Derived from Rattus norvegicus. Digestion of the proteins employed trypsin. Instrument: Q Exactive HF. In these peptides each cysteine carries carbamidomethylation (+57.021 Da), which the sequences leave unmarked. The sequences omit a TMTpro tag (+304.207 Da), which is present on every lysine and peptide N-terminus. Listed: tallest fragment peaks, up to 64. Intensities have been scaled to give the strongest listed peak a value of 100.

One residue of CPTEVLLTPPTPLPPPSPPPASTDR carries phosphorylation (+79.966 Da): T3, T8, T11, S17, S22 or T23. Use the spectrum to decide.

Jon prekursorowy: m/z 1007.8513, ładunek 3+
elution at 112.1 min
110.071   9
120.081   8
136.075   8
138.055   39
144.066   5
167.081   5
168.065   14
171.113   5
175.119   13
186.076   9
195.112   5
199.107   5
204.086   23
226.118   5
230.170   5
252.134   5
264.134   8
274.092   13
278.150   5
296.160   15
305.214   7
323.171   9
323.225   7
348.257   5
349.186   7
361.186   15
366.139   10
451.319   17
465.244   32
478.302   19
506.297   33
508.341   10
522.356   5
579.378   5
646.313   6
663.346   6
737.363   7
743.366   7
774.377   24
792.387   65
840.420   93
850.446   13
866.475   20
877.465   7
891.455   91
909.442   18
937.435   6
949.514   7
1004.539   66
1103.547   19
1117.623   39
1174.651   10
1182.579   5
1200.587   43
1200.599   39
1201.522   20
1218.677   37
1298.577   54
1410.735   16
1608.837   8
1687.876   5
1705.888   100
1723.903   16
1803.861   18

S17, not S22, is consistent with y6 at 646.313, y7 at 743.366 and y8 at 840.420. Looking at y11 at 1201.522 and y12 at 1298.577, the match is with S17, not with T11. When tested against y6 at 646.313, y7 at 743.366 and y8 at 840.420, the placement at S17 holds and the placement at T23 does not. The site of modification is S17; the peptide is CPTEVLLTPPTPLPPPS[+79.9663]PPPASTDR.

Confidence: 99%
Peak labels: {"175.119": "y1", "646.313": "y6", "743.366": "y7", "840.420": "y8", "1201.522": "y11", "1298.577": "y12", "1803.861": "y17", "465.244": "b1", "663.346": "b3", "792.387": "b4", "891.455": "b5", "1004.539": "b6", "1117.623": "b7", "1218.677": "b8", "909.442": "y9-H3PO4", "1103.547": "y11-H3PO4", "1200.599": "y12-H3PO4", "1410.735": "y14-H3PO4", "1608.837": "y16-H3PO4", "1705.888": "y17-H3PO4", "774.377": "b4-H2O", "171.113": "int. PT-CO", "195.112": "int. PP", "199.107": "int. PT", "278.150": "int. TPP-H2O", "296.160": "int. TPP", "506.297": "int. PPTPL", "305.214": "tag ion"}